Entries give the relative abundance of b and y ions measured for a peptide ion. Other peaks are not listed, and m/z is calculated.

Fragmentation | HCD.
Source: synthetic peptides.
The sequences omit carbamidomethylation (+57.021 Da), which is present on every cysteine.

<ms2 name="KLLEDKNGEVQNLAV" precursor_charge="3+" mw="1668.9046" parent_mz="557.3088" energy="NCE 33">
<mz>118.086 189.123 242.186 355.270 484.313 514.275 563.809 599.340 627.838 684.859 741.402 776.920 898.499 1027.542 1126.610 1254.669</mz>
<y>850 590 110 130 110 170 250 130 390 1000 160 40 20 50 50 10</y>
<ion>"y1" "y2" "b2" "b3" "b4" "b9++" "b10++" "b5" "b11++" "b12++" "b13++" "b14++" "b8" "b9" "b10" "b11"</ion>
</ms2>

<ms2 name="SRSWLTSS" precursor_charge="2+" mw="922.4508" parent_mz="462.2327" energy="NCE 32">
<mz>106.050 193.082 244.140 259.130 294.130 331.172 366.195 517.252 630.336 731.383 818.416</mz>
<y>410 640 40 50 70 110 90 600 1000 530 150</y>
<ion>"y1" "y2" "b2" "b4++" "y3" "b3" "b6++" "b4" "b5" "b6" "b7"</ion>
</ms2>

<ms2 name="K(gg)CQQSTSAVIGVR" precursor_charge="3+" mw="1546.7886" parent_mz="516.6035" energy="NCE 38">
<mz>175.119 266.121 274.187 330.150 331.209 403.176 444.293 531.234 543.361 614.398 659.293 701.430 802.478 889.510</mz>
<y>350 60 50 50 730 160 1000 210 600 450 230 750 200 90</y>
<ion>"y1" "b3++" "y2" "b4++" "y3" "b2" "y4" "b3" "y5" "y6" "b4" "y7" "y8" "y9"</ion>
</ms2>

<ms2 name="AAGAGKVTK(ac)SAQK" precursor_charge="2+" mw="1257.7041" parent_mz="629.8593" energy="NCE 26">
<mz>143.081 147.113 200.103 271.140 275.171 328.162 346.208 433.241 456.257 494.793 530.311 555.325 558.822 594.341 603.346 656.373 704.394 803.462 826.478 913.510 931.557 984.547 988.579 1112.606 1116.637</mz>
<y>50 190 200 120 100 80 80 270 220 340 270 420 1000 330 190 110 650 770 90 60 230 250 420 250 100</y>
<ion>"b2" "y1" "b3" "b4" "y2" "b5" "y3" "y4" "b6" "y9++" "y10++" "b7" "y11++" "y12++" "y5" "b8" "y6" "y7" "b9" "b10" "y8" "b11" "y9" "b12" "y11"</ion>
</ms2>

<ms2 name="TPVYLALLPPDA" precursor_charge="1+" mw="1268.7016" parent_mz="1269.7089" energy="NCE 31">
<mz>298.176 302.135 399.187 461.239 574.324 645.361 758.445 871.529</mz>
<y>160 180 1000 120 210 660 470 70</y>
<ion>"b3" "y3" "y4" "b4" "b5" "b6" "b7" "b8"</ion>
</ms2>

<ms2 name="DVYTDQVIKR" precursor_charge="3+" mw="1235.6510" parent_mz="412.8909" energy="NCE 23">
<mz>175.119 215.103 303.214 322.216 379.730 416.298 430.253 511.785 515.366 643.425 758.452 859.500</mz>
<y>20 100 10 10 40 20 190 1000 20 20 60 20</y>
<ion>"y1" "b2" "y2" "y5++" "y6++" "y3" "y7++" "y8++" "y4" "y5" "y6" "y7"</ion>
</ms2>

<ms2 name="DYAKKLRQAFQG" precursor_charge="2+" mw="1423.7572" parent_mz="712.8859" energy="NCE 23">
<mz>204.098 279.098 350.135 351.166 478.230 537.806 538.322 550.262 573.841 606.325 611.341 655.372 675.370 706.363 719.409 819.447 875.510 947.542 1074.605 1075.637 1146.674 1221.674</mz>
<y>150 140 110 100 30 110 250 50 350 140 480 750 1000 220 100 250 60 300 60 70 30 130</y>
<ion>"y2" "b2" "b3" "y3" "b4" "b9++" "y9++" "y5" "y10++" "b5" "b10++" "y11++" "b11++" "y6" "b6" "y7" "b7" "y8" "b9" "y9" "y10" "b10"</ion>
</ms2>

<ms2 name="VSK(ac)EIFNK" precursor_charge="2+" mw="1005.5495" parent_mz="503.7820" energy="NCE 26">
<mz>147.113 187.108 261.156 357.213 408.224 410.732 454.248 486.256 521.308 599.340 650.351 746.408 820.456 860.451 907.488</mz>
<y>110 250 190 50 320 440 650 170 240 80 560 40 610 20 1000</y>
<ion>"y1" "b2" "y2" "b3" "y3" "y6++" "y7++" "b4" "y4" "b5" "y5" "b6" "y6" "b7" "y7"</ion>
</ms2>

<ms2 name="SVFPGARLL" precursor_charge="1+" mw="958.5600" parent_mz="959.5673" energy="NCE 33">
<mz>187.108 334.176 401.287 472.324 559.287 626.398 715.389 773.467 828.473</mz>
<y>239 209 119 60 60 687 1000 239 209</y>
<ion>"b2" "b3" "y3" "y4" "b6" "y6" "b7" "y7" "b8"</ion>
</ms2>

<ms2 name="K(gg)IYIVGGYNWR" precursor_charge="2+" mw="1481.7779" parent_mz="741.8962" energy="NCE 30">
<mz>175.119 356.229 361.198 475.241 519.293 632.377 638.305 695.326 731.445 752.347 851.416 964.500 1127.563 1240.647</mz>
<y>30 170 20 20 170 90 10 70 80 550 520 370 1000 100</y>
<ion>"y1" "b2" "y2" "y3" "b3" "b4" "y4" "y5" "b5" "y6" "y7" "y8" "y9" "y10"</ion>
</ms2>

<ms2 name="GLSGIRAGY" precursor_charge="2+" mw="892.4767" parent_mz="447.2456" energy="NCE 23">
<mz>171.113 182.081 239.103 258.145 310.140 315.166 362.193 418.735 466.241 579.325 584.352 636.346 655.389 712.410 723.378</mz>
<y>250 80 30 70 10 20 210 20 100 80 20 230 10 30 1000</y>
<ion>"b2" "y1" "y2" "b3" "y3" "b4" "y7++" "y8++" "y4" "y5" "b6" "y6" "b7" "b8" "y7"</ion>
</ms2>

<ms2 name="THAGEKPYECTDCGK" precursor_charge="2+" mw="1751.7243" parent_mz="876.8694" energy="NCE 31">
<mz>147.113 204.134 239.114 310.151 364.165 367.172 479.192 496.215 580.240 587.253 624.310 629.266 637.777 695.291 721.363 722.298 740.270 757.816 775.306 803.817 826.346 869.313 884.426 1013.469 1032.376 1129.429 1173.499 1257.524 1274.547 1386.566 1389.574 1443.588 1514.625 1549.605</mz>
<y>50 140 1000 540 530 120 140 400 110 10 390 20 10 60 30 30 200 360 50 60 270 130 60 100 70 1000 50 240 40 60 210 300 390 30</y>
<ion>"y1" "y2" "b2" "b3" "y3" "b4" "y4" "b5" "y5" "b10++" "b6" "y10++" "b11++" "b12++" "b7" "y12++" "y6" "y13++" "b13++" "b14++" "y14++" "y7" "b8" "b9" "y8" "y9" "b10" "y10" "b11" "y11" "b12" "y12" "y13" "b13"</ion>
</ms2>

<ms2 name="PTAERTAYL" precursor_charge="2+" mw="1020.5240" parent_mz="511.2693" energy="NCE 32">
<mz>132.102 199.108 270.145 295.165 328.672 364.190 399.187 445.722 555.289 623.351 656.336 727.373 752.394 823.431 890.437 924.479</mz>
<y>210 140 10 80 20 140 10 60 20 60 30 230 120 710 130 1000</y>
<ion>"y1" "b2" "b3" "y2" "b6++" "b7++" "b4" "b8++" "b5" "y5" "b6" "b7" "y6" "y7" "b8" "y8"</ion>
</ms2>